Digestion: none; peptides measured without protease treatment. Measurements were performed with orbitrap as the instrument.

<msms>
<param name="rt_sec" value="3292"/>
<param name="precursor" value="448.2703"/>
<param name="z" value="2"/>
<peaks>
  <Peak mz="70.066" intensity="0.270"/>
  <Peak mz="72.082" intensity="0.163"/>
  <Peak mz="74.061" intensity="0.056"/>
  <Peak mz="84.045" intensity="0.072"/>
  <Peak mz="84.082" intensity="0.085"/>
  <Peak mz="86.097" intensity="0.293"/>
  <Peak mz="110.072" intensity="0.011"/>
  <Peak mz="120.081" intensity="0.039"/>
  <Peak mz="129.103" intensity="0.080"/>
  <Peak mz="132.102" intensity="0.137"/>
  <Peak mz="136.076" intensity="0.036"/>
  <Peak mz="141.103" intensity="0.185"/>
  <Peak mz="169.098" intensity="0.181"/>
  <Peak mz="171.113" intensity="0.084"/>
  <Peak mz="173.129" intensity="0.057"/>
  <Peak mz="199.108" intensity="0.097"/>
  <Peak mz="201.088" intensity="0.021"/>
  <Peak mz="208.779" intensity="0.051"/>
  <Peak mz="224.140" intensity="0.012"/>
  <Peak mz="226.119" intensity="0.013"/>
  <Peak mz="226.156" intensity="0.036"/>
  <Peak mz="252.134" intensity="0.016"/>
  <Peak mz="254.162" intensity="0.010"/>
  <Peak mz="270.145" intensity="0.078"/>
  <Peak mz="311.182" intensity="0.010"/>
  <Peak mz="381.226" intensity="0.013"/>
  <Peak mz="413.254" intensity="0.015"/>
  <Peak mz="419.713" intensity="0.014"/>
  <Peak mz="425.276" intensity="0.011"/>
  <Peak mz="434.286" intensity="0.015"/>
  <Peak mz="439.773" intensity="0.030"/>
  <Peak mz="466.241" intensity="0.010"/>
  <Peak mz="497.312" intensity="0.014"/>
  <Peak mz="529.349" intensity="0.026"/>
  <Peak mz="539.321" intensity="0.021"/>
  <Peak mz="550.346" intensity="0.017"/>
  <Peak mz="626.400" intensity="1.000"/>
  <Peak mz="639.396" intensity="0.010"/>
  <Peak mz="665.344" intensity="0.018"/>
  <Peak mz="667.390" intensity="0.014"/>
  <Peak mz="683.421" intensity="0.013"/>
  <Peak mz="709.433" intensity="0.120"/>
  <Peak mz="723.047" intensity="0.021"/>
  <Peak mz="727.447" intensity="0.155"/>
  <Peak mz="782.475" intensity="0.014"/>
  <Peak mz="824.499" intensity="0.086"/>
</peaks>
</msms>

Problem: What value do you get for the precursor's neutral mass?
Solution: Result 894.526 Da; calc: (m/z − 1.00728) × 2.

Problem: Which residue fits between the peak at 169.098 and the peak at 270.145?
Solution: It works out to 101.047, which fits threonine (T) (residue mass 101.048).

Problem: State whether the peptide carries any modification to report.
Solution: No, there is none to report.

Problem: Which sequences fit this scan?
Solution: APTPGRALL
Match probability: 0.98

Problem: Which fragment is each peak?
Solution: 626.400 [y6]; 86.097 [immonium L/I]; 70.066 [immonium P]; 141.103 [a2]; 169.098 [b2]; 727.447 [y7]; 132.102 [y1]; 709.433 [y7-H2O]; 199.108 [PT internal]; 824.499 [y8]; 171.113 [PT-CO internal]; 270.145 [b3]; 74.061 [immonium T]; 529.349 [y5]; 252.134 [b3-H2O]; 311.182 [PGR internal]

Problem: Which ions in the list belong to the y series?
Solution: y1, y5, y6, y7 and y8.

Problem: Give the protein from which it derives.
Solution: SH3 and PX domain-containing protein 2B (SH3PXD2B, A1X283), residues 791 to 799.